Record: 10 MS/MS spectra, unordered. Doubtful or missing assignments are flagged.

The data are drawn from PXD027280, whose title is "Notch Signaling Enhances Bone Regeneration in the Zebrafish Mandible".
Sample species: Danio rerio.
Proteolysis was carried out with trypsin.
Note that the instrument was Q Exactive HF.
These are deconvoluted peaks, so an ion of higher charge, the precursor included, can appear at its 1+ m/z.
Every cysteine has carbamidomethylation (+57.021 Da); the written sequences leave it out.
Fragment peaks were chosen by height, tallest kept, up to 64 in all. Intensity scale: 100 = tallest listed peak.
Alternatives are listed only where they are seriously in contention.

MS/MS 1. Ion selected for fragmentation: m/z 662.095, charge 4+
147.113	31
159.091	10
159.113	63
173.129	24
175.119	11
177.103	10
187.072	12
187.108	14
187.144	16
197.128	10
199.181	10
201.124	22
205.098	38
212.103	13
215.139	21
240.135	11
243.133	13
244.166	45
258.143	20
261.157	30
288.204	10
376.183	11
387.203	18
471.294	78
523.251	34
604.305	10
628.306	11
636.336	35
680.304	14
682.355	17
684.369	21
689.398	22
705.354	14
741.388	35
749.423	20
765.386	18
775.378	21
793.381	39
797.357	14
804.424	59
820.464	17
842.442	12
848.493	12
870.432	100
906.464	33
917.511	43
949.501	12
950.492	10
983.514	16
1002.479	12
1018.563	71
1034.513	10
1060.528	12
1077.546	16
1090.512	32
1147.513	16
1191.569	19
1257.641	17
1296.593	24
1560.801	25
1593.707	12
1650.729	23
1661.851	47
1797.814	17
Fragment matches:
y1+: 147.113
y4+: 471.294
b6+: 684.369
b7+: 741.388
a8+: 842.442
b8+: 870.432
b9+: 983.514
y13+: 1560.801
y14+: 1661.851
Best candidate: LRVEGEGELTSIDREFNIDPNLK via the M+1 peak - 90%
Mods: none; Elemental formula: C114H186N32O40; Intensity explained: 24%

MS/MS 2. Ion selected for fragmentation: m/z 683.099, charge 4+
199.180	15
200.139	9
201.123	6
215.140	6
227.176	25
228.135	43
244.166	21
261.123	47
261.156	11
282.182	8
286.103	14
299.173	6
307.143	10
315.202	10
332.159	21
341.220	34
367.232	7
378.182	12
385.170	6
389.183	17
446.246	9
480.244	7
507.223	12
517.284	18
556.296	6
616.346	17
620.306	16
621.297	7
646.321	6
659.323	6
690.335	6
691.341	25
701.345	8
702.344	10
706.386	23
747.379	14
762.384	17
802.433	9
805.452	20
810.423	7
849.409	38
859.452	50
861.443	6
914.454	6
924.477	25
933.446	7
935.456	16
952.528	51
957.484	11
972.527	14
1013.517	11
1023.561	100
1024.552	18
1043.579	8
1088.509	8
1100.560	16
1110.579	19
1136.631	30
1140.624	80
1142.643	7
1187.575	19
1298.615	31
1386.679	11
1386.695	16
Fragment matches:
y2+: 244.166
internal PAL: 282.182
y3+: 315.202
internal SPF: 332.159
y4+: 446.246
y5+: 517.284
y6+: 616.346
b13++: 702.344
y7+: 802.433
y8+: 859.452
y9+: 972.527
y10+: 1043.579
b10+: 1088.509
y11+: 1140.624
b11+: 1187.575
Best candidate: SSPFFNHLSAVSESVPALGWVAMAPK - 99%
Mods: none; Elemental formula: C126H189N31O35S; Intensity explained: 26%

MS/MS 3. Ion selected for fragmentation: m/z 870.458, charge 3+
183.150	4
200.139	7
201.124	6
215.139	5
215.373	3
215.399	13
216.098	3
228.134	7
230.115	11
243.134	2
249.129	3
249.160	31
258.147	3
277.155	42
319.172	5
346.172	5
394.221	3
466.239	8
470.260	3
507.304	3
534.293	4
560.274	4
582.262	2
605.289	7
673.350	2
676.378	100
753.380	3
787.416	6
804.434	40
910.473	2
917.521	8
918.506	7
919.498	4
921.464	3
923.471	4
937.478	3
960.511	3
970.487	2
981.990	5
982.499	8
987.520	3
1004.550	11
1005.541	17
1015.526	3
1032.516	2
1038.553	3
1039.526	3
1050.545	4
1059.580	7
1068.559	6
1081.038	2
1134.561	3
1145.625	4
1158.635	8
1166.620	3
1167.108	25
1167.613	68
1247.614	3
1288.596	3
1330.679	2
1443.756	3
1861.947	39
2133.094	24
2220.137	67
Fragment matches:
internal IS: 201.124
internal LT: 215.139
a2+: 249.160
internal ISG: 258.147
b2+: 277.155
y3+: 319.172
y4+: 466.239
b5+: 534.293
y6+: 676.378
y7-NH3+: 787.416
y7+: 804.434
y8+: 917.521
y17++: 981.990
y17++ isotope: 982.499
y9-NH3+: 987.520
y9+: 1004.550
y18++: 1038.553
b11+: 1166.620
y21++: 1167.108
y10+: 1167.613
y12+: 1443.756
y16+: 1861.947
y19+: 2133.094
y20+: 2220.137
Best candidate: IYISGLTPGLEYIYSLQPLFSGR plus a sodium ion in place of a proton (+21.982 Da), site not determined - 90%

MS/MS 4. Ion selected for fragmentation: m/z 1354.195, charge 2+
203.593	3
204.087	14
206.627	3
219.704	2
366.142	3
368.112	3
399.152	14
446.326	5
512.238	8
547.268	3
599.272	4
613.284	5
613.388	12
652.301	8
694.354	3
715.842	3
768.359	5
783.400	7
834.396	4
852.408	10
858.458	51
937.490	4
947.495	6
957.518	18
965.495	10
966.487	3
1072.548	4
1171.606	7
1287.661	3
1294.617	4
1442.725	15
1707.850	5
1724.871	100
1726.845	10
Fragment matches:
y5+: 547.268
b7-H2O+: 652.301
b8+: 783.400
b9-H2O+: 852.408
y8+: 858.458
y9+: 957.518
b10-H2O+: 965.495
y10+: 1072.548
y11+: 1171.606
y14+: 1442.725
y17-NH3+: 1707.850
y17+: 1724.871
Best candidate: IGTPDADLSLPNAGVDVDVPTLDADVK - 90%
Mods: none; Elemental formula: C117H191N29O44; Intensity explained: 66%

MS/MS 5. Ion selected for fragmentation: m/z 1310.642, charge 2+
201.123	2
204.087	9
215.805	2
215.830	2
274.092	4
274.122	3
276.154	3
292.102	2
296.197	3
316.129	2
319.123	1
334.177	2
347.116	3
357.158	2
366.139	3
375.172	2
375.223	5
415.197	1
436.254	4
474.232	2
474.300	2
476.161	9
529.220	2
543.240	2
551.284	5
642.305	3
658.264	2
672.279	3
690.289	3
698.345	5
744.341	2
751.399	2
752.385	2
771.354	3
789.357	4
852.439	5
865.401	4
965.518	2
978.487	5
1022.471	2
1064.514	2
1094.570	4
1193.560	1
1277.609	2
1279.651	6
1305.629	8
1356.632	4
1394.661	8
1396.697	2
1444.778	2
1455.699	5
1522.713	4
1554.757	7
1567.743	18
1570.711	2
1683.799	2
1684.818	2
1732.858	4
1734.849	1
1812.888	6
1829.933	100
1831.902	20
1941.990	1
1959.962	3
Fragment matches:
b2+: 201.123
internal LC: 274.122
y2+: 276.154
b3-H2O+: 296.197
internal WE: 316.129
internal CW-CO: 319.123
internal CW: 347.116
y3+: 375.223
internal PPLQ: 436.254
b4+: 474.232
y4+: 474.300
internal CWE: 476.161
internal PPLQD: 551.284
b5-H2O+: 642.305
y6+: 751.399
b6-H2O+: 771.354
b6+: 789.357
y7+: 852.439
y8+: 965.518
y19-NH3++: 1064.514
y9+: 1094.570
y12+: 1279.651
y13+: 1394.661
y14+: 1522.713
y16+: 1732.858
y17-NH3+: 1812.888
y17+: 1829.933
Best candidate: VTLCWEPPLQDGGAEITNYVVEK via the M+2 peak - 99%
Mods: only the fixed ones; Elemental formula: C117H180N28O38S; Intensity explained: 59%

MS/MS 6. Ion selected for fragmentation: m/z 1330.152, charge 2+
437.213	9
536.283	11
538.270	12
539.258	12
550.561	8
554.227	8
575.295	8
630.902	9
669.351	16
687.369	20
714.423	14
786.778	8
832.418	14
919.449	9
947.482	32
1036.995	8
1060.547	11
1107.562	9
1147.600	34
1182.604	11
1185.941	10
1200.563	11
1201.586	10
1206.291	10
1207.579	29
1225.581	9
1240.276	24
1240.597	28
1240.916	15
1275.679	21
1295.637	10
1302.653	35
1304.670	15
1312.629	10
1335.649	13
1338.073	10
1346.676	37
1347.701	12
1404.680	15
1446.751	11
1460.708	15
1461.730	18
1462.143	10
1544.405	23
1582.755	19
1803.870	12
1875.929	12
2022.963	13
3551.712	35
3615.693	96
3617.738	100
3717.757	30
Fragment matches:
b4+: 437.213
b5+: 536.283
y8+: 947.482
y10+: 1147.600
b12+: 1312.629
y12+: 1347.701
y13+: 1446.751
y17+: 1875.929
y18+: 2022.963
Best candidate: AFAFVTFADDQVAQ[Deamidated]SLCGEDLIIK - 40%; else AFAFVTFADDQVAQSLCGEDLIIK via the M+1 peak - 25%; else AFAFVTFADDQ[Deamidated]VAQSLCGEDLIIK - 5%; else anything else - 30%

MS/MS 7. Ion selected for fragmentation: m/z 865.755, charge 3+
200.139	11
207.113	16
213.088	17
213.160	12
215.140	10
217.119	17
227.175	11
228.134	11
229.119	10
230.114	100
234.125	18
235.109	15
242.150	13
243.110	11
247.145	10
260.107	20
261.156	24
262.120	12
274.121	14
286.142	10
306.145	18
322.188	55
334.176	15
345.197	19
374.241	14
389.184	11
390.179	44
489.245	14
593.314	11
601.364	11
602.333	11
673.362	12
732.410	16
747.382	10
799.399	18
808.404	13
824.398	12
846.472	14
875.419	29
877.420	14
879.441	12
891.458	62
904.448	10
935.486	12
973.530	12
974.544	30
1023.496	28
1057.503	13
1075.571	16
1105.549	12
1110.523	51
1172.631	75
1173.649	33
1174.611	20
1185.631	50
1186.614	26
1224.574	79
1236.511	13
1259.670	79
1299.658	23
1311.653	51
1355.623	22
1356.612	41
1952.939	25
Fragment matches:
internal LAG: 242.150
b2+: 247.145
y2+: 261.156
internal SPT: 286.142
y3+: 374.241
internal FNQ: 390.179
b4+: 489.245
y5+: 601.364
b5+: 602.333
b6+: 673.362
y6+: 732.410
y15++: 875.419
y8+: 974.544
y9+: 1075.571
y10+: 1172.631
b11+: 1236.511
y11+: 1259.670
Best candidate: VFNQLAGDDM[Oxidation]EVSPTELMNILNK via the M+1 peak - 99%
Mods: oxidation on M10; Elemental formula: C111H180N28O39S2; Intensity explained: 28%

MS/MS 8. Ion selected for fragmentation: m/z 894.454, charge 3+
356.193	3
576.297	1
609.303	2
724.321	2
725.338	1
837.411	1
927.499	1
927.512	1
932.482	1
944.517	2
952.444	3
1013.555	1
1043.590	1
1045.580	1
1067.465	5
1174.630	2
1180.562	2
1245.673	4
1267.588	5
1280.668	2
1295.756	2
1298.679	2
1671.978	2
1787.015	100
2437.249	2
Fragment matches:
b3+: 356.193
y5+: 609.303
y6+: 724.321
y7+: 837.411
y8+: 952.444
y9+: 1067.465
y10+: 1180.562
y11+: 1267.588
b11-H2O+: 1280.668
b11+: 1298.679
Best candidate: NQLISLIHDYTISIDDLDAYAER via the M+3 peak - 90%
Mods: none; Elemental formula: C118H184N30O41; Intensity explained: 18%

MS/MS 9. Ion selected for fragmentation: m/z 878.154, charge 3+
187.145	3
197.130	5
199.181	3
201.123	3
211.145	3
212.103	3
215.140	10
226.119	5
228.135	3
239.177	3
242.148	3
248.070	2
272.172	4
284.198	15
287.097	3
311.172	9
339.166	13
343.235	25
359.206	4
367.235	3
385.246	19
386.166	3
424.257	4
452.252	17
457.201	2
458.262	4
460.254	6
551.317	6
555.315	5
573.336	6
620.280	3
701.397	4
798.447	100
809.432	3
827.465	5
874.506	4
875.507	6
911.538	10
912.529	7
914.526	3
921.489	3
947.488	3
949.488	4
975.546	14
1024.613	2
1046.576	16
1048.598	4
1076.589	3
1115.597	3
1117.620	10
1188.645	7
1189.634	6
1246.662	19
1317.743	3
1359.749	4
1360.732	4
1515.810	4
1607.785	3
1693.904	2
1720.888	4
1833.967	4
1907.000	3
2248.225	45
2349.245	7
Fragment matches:
b3+: 284.198
y3+: 343.235
b4-H2O+: 367.235
b4+: 385.246
y4+: 458.262
internal PGTSLV: 555.315
y8+: 874.506
y9+: 975.546
y10+: 1046.576
y22-H2O++: 1115.597
y11+: 1117.620
b15+: 1515.810
y16+: 1693.904
y22+: 2248.225
y23+: 2349.245
Best candidate: GLLTPGTSLVLLEAQAATGFVIDPVK, carrying a sodium ion in place of a proton (+21.982 Da) at an undetermined site - 40%; else anything else - 60%

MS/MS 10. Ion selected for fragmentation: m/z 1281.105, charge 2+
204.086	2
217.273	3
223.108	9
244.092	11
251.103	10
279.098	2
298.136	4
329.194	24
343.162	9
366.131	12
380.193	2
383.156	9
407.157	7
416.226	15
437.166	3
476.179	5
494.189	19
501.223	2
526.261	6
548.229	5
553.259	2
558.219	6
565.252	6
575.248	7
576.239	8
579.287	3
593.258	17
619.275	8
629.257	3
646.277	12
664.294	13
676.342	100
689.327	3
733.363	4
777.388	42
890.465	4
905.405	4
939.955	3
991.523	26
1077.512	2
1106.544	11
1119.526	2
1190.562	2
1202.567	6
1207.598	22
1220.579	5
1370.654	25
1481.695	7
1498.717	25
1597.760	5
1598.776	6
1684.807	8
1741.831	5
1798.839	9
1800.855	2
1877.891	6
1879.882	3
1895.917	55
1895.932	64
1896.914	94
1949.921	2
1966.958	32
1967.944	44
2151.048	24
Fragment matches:
a2+: 223.108
internal DQ: 244.092
b2+: 251.103
internal YD: 279.098
y3+: 329.194
internal DQV: 343.162
b3+: 366.131
internal YDQ: 407.157
y4+: 416.226
b4-H2O+: 476.179
b4+: 494.189
internal PGGSVQ: 526.261
b5-H2O+: 575.248
y5+: 579.287
b5+: 593.258
b6-H2O+: 646.277
b6+: 664.294
y6+: 676.342
y7+: 777.388
y8+: 890.465
y18-NH3++: 939.955
y9+: 991.523
y10+: 1106.544
y11-NH3+: 1190.562
y11+: 1207.598
y12+: 1370.654
y13-NH3+: 1481.695
y13+: 1498.717
y15+: 1684.807
y16+: 1741.831
y17+: 1798.839
y18-H2O+: 1877.891
y18+: 1895.917
y18+ isotope: 1896.914
y19-NH3+: 1949.921
y19+: 1966.958
Best candidate: SYDQVAPGGSVQYTDTITPYSPGR via the M+2 peak - 99%
Mods: none; Elemental formula: C112H167N29O40; Intensity explained: 74%